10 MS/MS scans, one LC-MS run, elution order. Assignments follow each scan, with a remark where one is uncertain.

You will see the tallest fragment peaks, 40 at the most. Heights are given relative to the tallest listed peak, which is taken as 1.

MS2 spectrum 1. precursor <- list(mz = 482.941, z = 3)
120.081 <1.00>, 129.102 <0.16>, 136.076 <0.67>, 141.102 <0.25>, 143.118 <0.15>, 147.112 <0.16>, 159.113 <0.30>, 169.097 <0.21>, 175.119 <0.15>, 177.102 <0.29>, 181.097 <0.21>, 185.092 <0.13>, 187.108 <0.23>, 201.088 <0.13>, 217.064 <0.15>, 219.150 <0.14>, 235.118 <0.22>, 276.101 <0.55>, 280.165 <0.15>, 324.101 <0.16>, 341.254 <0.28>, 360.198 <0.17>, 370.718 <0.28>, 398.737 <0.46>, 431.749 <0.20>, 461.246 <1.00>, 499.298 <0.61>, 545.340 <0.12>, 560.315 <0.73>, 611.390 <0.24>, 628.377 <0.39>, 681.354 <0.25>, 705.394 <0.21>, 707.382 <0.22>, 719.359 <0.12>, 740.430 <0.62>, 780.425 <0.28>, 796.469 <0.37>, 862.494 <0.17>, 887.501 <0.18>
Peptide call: not identified

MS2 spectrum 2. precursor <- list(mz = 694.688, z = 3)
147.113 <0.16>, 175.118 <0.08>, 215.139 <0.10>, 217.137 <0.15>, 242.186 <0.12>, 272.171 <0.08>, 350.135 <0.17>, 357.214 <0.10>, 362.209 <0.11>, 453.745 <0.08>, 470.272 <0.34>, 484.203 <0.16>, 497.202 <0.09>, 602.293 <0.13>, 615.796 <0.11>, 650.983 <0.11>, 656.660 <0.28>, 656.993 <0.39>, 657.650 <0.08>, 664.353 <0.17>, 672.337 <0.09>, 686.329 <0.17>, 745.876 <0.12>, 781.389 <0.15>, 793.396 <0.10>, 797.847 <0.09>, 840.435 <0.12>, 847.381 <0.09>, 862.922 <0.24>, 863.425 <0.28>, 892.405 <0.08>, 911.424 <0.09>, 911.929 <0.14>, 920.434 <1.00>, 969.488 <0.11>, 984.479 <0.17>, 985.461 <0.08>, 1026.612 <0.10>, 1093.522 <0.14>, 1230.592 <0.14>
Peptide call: IKDYAFIHFEDRDNAVK with an M+1 precursor
Estimated confidence: firm
Ions assigned:
920.43: y15(2+)
656.99: y16(3+) isotope
656.66: y16(3+)
863.43: y14(2+) isotope
862.92: y14(2+)
984.48: y16(2+)
350.14: internal DYA
147.11: y1
781.39: y13(2+)
1230.59: y10
911.93: y15-17(2+)
1093.52: y9
745.88: y12(2+)
242.19: b2
615.80: y10(2+)
357.21: b3
497.20: internal DYAF
911.42: y15-18(2+)
672.34: y11(2+)

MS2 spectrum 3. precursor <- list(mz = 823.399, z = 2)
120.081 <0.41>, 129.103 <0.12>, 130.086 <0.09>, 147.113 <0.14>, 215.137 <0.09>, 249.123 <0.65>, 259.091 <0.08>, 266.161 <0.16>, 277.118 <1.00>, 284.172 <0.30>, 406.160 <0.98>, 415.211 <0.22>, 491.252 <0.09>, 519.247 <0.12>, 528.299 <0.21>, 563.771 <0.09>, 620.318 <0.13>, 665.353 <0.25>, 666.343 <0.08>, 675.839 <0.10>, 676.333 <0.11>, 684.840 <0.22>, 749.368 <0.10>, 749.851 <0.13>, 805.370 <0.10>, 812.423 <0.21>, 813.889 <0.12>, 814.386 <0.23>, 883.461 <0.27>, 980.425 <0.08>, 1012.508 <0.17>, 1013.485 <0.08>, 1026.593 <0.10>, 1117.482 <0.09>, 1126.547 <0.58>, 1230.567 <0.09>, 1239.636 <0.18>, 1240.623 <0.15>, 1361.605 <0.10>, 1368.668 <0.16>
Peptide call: FEEINEAFHLMHK with an M+1 precursor
Estimated confidence: firm
Ions assigned:
277.12: b2
406.16: b3
249.12: a2
1126.55: y9
120.08: imm F
284.17: y2
883.46: y7
665.35: y5
814.39: prec-17(2+)
684.84: y11(2+)
415.21: y3
812.42: y6
528.30: y4
1239.64: y10
1012.51: y8
1368.67: y11
266.16: y2-18
147.11: y1
749.85: b12(2+)
620.32: y10(2+)
129.10: y1-18
813.89: prec-18(2+)
519.25: b4
676.33: y11-17(2+)
675.84: y11-18(2+)
749.37: y12(2+)
1361.61: b11
491.25: a4
130.09: y1-17
1117.48: b9
563.77: y9(2+)
1230.57: b10
259.09: internal EE
980.43: b8

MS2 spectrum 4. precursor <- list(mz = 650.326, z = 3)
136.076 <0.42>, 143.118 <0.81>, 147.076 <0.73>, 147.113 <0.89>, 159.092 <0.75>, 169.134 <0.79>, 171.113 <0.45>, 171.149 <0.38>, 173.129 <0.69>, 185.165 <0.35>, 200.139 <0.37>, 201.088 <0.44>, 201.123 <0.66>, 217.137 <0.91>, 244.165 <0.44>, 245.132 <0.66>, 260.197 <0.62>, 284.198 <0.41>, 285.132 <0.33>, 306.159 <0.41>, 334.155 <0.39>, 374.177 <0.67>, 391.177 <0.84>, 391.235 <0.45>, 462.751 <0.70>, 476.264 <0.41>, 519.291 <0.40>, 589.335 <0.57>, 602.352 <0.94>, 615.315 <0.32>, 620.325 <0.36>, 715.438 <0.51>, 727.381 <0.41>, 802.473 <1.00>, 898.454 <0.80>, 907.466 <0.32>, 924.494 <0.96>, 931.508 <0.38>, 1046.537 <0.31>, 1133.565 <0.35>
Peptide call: LM[Oxidation]EIGAAEADESLDQVLK with an M+1 precursor
Estimated confidence: good
Ions assigned:
802.47: y7
602.35: y5
147.11: y1
260.20: y2
715.44: y6
244.17: y4(2+)
931.51: y8
1046.54: y9

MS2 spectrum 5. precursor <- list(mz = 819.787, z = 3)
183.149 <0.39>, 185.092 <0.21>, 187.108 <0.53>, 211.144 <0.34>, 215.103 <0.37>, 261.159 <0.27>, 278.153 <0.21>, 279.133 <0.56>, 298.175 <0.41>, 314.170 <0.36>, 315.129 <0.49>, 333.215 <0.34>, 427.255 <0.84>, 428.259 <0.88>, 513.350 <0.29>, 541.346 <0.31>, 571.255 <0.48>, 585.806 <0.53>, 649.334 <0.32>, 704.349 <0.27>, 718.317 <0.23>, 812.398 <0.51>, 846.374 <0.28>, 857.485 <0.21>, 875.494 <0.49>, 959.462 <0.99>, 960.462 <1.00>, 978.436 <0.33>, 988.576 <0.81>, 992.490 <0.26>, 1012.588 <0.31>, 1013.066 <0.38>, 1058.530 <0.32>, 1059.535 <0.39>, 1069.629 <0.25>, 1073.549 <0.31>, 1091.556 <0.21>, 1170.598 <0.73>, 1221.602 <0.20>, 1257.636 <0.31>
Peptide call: KLVEIYELPLSPSEYYSLALK with an M+2 precursor
Estimated confidence: good
Ions assigned:
988.58: b8
1170.60: y10
585.81: y10(2+)
875.49: b7
298.18: internal PLS
1073.55: y9
1257.64: y11
857.49: y7

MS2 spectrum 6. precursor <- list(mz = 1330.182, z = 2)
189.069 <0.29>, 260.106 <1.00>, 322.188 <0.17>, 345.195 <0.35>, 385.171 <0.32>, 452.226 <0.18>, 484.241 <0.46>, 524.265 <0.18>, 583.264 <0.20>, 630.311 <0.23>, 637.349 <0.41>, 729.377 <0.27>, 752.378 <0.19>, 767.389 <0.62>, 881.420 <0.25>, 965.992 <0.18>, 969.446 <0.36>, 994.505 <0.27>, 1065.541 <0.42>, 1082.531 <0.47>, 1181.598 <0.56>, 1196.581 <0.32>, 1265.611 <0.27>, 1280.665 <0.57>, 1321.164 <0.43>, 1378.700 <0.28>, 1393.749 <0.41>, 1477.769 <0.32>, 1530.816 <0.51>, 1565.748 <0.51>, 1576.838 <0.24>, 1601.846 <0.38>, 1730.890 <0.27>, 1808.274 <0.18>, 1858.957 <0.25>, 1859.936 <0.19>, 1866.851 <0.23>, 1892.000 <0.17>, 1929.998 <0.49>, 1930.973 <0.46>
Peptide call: DVTSVQVAQEAHLVVLSDALMYNR with an M+1 precursor
Estimated confidence: firm
Ions assigned:
767.39: y6
1280.67: y11
1181.60: y10
1530.82: y13
1930.00: y17
1082.53: y9
484.24: b5-18
1321.16: prec-17(2+)
1393.75: y12
1601.85: y14
969.45: y8
385.17: b4-18
1477.77: b14
1378.70: b13
729.38: b7
1730.89: y15
1265.61: b12
1858.96: y16
1576.84: b15
630.31: b6
583.26: y4
452.23: y3
1892.00: b18
322.19: internal AHL

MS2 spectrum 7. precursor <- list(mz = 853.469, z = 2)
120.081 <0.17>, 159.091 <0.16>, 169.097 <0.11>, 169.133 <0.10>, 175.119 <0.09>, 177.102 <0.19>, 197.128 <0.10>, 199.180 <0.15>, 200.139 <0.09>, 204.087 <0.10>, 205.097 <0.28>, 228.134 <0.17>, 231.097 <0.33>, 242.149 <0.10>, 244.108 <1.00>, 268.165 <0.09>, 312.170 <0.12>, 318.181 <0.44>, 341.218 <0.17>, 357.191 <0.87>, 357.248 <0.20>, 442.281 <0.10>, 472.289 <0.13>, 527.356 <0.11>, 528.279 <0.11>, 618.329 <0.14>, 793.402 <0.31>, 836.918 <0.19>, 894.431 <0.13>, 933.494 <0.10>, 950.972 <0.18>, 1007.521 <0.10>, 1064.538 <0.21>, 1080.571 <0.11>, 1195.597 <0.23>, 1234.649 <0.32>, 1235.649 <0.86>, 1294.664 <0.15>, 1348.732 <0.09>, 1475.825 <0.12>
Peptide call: EMVLTFVNSLVPTVR with an M+1 precursor
Estimated confidence: speculative
Other possibilities: EMVLTFVN[Deamidated]SLVPTVR [speculative]
The extra dalton could be deamidation or an isotope peak.
Ions assigned (top candidate):
120.08: imm F
472.29: y4
175.12: y1

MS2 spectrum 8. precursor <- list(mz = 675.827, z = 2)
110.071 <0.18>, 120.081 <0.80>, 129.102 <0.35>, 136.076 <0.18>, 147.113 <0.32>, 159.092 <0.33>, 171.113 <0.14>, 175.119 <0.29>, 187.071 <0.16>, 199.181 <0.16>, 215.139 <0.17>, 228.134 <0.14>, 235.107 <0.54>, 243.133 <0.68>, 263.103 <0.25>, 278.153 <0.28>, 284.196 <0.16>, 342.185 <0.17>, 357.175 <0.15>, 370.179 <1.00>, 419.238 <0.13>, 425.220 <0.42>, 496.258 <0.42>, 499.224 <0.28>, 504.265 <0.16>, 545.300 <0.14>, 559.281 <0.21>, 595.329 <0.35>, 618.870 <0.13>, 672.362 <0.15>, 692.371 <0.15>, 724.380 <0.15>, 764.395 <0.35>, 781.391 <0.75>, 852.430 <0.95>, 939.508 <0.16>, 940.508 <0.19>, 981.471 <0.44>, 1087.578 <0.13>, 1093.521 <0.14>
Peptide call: C[Pyro-carbamidomethyl]LLEAGEVAFMK
Estimated confidence: fair
Ions assigned:
370.18: b3
852.43: y8
120.08: imm F
781.39: y7
243.13: internal LE
981.47: y9
425.22: y3
496.26: y4
129.10: y1-18
595.33: y5
147.11: y1
278.15: y2
499.22: b4
215.14: internal LE-28
342.19: a3
187.07: internal GE
357.18: internal AGEV
171.11: internal VA

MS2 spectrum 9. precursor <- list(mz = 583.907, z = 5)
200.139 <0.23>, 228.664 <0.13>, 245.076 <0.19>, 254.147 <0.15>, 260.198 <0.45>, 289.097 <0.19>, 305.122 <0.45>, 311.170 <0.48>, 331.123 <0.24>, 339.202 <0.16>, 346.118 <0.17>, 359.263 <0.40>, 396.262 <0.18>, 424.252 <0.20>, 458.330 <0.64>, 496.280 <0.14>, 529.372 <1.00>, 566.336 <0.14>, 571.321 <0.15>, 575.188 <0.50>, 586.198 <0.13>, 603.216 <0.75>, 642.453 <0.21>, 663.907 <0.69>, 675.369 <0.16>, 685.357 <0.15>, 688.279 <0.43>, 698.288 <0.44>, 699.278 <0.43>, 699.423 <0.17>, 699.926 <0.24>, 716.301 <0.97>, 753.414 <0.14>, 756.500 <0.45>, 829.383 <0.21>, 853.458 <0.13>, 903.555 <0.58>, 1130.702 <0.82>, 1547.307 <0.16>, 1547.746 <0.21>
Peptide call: EGC[Carbamidomethyl]QQLIDETNDIAPVGGIFNLAVVLK with an M+2 precursor
Estimated confidence: good
Other possibilities: EGC[Carbamidomethyl]QQLIDETN[Deamidated]DIAPVGGIFNLAVVLK with an M+1 precursor [speculative]
The extra dalton could be deamidation or an isotope peak.
Ions assigned (top candidate):
529.37: y5
716.30: b6
1130.70: y11
603.22: b5
663.91: y13(2+)
458.33: y4
903.56: y8
311.17: internal PVGG
756.50: y7
260.20: y2
698.29: b6-18
699.28: b6-17
359.26: y3
699.93: y14(2+) isotope
331.12: internal TND
642.45: y6
829.38: b7
424.25: internal PVGGI
245.08: internal DE
289.10: internal C[Carbamidomethyl]Q
699.42: y14(2+)
346.12: internal GC[Carbamidomethyl]Q
254.15: internal PVG
571.32: internal PVGGIF
586.20: b5-17

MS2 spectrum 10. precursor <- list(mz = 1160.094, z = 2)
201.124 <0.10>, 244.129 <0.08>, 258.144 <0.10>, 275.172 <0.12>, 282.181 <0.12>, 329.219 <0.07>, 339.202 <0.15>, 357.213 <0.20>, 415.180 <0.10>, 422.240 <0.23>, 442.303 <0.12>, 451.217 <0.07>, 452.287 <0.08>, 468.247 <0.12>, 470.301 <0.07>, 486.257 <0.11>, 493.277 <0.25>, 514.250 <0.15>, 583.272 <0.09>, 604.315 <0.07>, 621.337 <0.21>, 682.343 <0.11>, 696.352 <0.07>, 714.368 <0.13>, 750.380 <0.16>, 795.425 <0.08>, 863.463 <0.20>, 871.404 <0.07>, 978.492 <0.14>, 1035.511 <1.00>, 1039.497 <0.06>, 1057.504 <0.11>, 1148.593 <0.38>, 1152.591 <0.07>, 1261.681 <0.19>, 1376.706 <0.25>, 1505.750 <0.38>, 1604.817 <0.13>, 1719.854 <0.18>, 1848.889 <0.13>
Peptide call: LSVGLEDVEDLIGDLEQAFQK with an M+1 precursor
Estimated confidence: firm
Ions assigned:
1035.51: y9
1505.75: y13
1148.59: y10
493.28: y4
1376.71: y12
422.24: y3
621.34: y5
357.21: b4
863.46: y7
1261.68: y11
1719.85: y15
750.38: y6
339.20: b4-18
978.49: y8
714.37: b7
1848.89: y16
1604.82: y14
442.30: a5
275.17: y2
282.18: b3-18
1057.50: b10
415.18: internal GLED
258.14: y2-17
201.12: b2
452.29: b5-18
795.43: b8-18
244.13: internal SVG
696.35: b7-18
470.30: b5
604.32: y5-17
329.22: a4
1039.50: b10-18

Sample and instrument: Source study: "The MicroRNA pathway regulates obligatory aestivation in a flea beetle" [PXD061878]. Species sampled: Psylliodes chrysocephalus. Sample details: material: whole body, adult females (pool of 4). Proteolysis was carried out with trypsin. Instrument: Q Exactive; fragmentation: HCD.